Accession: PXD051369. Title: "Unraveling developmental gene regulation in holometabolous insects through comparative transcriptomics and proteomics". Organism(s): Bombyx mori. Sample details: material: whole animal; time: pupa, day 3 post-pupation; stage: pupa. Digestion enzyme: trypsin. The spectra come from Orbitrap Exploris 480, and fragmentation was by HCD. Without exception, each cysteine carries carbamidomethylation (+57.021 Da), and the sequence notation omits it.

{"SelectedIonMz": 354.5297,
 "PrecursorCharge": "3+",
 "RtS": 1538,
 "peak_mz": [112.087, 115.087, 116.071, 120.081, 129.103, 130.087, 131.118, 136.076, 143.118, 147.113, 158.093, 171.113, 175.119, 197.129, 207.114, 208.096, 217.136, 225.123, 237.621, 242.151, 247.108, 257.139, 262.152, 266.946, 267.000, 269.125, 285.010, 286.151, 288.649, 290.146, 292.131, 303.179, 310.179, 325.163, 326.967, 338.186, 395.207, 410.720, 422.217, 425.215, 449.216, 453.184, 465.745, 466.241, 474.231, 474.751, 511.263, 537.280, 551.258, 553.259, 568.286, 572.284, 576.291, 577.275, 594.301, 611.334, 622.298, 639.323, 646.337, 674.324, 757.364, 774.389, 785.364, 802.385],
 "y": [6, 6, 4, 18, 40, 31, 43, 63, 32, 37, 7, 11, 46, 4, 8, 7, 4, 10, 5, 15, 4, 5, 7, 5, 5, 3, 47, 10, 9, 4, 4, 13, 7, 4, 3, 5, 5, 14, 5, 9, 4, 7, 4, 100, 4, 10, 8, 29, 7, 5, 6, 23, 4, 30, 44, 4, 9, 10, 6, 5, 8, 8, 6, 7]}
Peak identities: 466.24 y8-NH3^2, 136.08 imm. Y, 129.10 y1-H2O, 147.11 y1, 130.09 y1-NH3, 242.15 b2, 410.72 y7^2, 474.75 y8^2, 225.12 b2-NH3, 310.18 y2, 112.09 imm. R-NH3, 465.75 y8-H2O^2
Assignment: LQGRPEAYK
Confidence: probable
Modifications: none
Chemical formula: C47H76N14O14
Share of listed intensity explained: 37%
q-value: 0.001
Residues whose order the peaks leave open: G3-A7